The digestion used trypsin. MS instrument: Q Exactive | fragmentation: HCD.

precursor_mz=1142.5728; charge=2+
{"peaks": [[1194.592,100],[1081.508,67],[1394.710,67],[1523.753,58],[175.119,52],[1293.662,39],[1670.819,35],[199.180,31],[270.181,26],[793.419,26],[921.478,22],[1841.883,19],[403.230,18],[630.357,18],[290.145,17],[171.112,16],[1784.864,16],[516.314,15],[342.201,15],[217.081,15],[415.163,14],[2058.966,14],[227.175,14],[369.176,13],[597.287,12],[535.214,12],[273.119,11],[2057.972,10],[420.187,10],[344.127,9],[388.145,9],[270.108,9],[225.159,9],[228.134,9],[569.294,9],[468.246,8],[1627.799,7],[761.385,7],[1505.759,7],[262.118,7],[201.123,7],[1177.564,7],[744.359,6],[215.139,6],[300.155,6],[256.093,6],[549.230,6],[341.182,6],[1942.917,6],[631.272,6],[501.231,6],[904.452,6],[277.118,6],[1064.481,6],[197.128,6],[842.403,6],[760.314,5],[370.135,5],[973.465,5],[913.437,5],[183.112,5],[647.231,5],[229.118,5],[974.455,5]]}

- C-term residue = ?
  Arginine, written R.

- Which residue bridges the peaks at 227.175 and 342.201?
  A residue mass of 115.027, that of aspartate (D), matches the observed gap of 115.026.

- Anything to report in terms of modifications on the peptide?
  Yes. Present: carbamidomethylation on C12.

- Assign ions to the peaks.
  175.119: y1 +R; 290.145: y2 +D; 403.230: y3 +L; 516.314: y4 +L; 630.357: y5 +N; 793.419: y6 +Y; 921.478: y7 +Q; 1081.508: y8 +C[Carbamidomethyl]; 1194.592: y9 +L; 1293.662: y10 +V; 1394.710: y11 +T; 1523.753: y12 +E; 1670.819: y13 +F; 1784.864: y14 +N; 1841.883: y15 +G; 1942.917: y16 +T; 2057.972: y17 +D; 227.175: b2 +LI; 342.201: b3 +D; 761.385: b7; 273.119: y2-NH3; 904.452: y7-NH3; 1064.481: y8-NH3; 1177.564: y9-NH3; 597.287: b6-NH3; 744.359: b7-NH3; 973.465: b9-H2O; 199.180: a2; 183.112: internal TV-H2O; 201.123: internal TV; 217.081: internal DT; 228.134: internal NL; 229.118: internal ID; 262.118: internal NF; 277.118: internal FE; 388.145: internal DTGN; 420.187: internal TGNF; 2058.966: y17 M+1

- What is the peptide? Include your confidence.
  LIDTGNFETVLC[Carbamidomethyl]QYNLLDR - 0.99

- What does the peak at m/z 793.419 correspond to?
  m/z 793.419 is assigned as y6, that is, the last 6 residues (YNLLDR), charge 1+.

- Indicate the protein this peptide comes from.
  Aldo/keto reductase (Cthe_0236, A3DBZ6, Acetivibrio thermocellus), residues 165 to 183.

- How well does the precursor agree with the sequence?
  Since the calculated m/z is 1142.5675, the error works out to +4.6 ppm.